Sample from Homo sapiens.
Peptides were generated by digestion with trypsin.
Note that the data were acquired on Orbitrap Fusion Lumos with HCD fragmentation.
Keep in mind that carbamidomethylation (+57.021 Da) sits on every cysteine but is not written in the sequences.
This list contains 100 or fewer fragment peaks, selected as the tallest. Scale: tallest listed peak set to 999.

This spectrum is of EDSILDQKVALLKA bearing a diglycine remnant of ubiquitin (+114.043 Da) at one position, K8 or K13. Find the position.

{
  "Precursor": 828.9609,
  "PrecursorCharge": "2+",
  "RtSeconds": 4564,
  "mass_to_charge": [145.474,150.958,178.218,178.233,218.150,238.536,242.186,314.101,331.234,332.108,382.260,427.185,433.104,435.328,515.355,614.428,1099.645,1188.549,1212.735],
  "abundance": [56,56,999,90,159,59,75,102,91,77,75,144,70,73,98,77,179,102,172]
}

The assignment to K8 agrees with y2 at 218.150, y3 at 331.234 and y5 at 515.355, while the assignment to K13 does not. The modification is placed on K8, which gives EDSILDQK[GG]VALLKA.

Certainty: 99%
Matched peaks:
  218.150 y2
  314.101 b3-H2O
  331.234 y3
  332.108 b3
  427.185 b4-H2O
  515.355 y5
  614.428 y6
  1099.645 y9
  1212.735 y10